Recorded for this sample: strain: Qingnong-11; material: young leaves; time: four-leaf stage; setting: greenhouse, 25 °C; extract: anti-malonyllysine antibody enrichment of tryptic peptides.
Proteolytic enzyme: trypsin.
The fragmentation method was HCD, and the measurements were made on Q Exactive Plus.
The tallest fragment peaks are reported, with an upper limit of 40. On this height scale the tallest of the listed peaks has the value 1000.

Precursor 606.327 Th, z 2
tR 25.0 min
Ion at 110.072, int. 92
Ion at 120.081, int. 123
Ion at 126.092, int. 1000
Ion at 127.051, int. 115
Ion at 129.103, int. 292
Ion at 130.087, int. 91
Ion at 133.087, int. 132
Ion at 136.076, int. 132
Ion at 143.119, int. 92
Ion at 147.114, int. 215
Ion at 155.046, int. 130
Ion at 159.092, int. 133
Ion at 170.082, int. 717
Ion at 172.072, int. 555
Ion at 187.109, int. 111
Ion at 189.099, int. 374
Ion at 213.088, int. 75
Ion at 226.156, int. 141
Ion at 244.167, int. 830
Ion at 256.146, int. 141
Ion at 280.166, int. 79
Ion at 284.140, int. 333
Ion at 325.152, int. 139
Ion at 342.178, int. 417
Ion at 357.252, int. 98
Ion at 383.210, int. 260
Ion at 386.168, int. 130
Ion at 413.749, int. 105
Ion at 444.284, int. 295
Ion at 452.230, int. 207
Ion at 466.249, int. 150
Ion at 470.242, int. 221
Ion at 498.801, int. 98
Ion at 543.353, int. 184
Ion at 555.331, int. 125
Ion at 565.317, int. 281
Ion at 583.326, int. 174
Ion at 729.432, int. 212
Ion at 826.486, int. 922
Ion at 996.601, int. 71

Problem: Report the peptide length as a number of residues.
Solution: Its length is 10 residues.

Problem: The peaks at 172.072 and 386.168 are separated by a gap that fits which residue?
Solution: Gap: 214.096 | Match: lysine (K) with malonylation | Residue mass: 214.095

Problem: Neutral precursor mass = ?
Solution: Mass (neutral) 1210.639 Da, computed as (m/z − 1.00728) × 2.

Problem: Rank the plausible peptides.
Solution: GNK(mal)PWVSLPK
Confidence in the match: very strong
Could also be: nothing close

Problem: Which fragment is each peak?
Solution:
ion	m/z
y1	147.114
y2	244.167
y3	357.252
y4	444.284
y5	543.353
y6	729.432
y7	826.486
y7(2+)	413.749
b2	172.072
b3	386.168
y1-18	129.103
y1-17	130.087
y2-18	226.156
b2-17	155.046
internal PWV	383.210
internal PWVS	470.242
internal PWVSL	583.326
imm W	159.092

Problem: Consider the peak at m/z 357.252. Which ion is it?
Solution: The signal at m/z 357.252 is annotated y3: the last 3 residues (LPK), charge 1+.